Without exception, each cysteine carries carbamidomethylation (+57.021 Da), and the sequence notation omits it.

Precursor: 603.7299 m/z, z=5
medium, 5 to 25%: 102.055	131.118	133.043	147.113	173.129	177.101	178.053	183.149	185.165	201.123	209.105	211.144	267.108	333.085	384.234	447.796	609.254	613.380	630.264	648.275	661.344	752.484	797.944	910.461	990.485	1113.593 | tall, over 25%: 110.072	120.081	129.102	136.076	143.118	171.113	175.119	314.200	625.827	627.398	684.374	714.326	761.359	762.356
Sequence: GLASRKPLVLCGDLNVAHEEIDLRNPK 90%
Modifications: only the fixed ones; Formula: C130H220N40O40S; Calculated mass: 3013.6131 Da; Bond coverage: 11 of 26; Source protein: DNA repair nuclease/redox regulator APEX1 (APEX1, P27695); Taxon: Homo sapiens; Observed mass: 3013.613 Da; Order not shown by the fragments: G1-L2, A3-K6, P7-L10, G12-D13, L14-N15, E19-D22, L23-P26
Assigned peaks: y1 147.113, y5 627.398, y5^2+ 314.200, y9 1113.593, y10^2+ 625.827, y11^2+ 661.344, y16^2+ 910.461, y17^2+ 990.485, b2 171.113, b6 613.380, b13^2+ 684.374, b15^2+ 797.944, y1-H2O 129.102, a2 143.118, PL-CO internal 183.149, AH internal 209.105, PL internal 211.144, HE internal 267.108, CGD internal 333.085, LRN internal 384.234, imm. E 102.055, imm. H 110.072, imm. C(cam) 133.043

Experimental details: Taxon: Homo sapiens. Recorded for this sample: material: peripheral blood mononuclear cells; treatment: inflammatory stimulation plus dexamethasone; extract: nuclear proteins; method: Q Exactive LC-MS/MS. Protease: trypsin. Precursor fragmentation: HCD.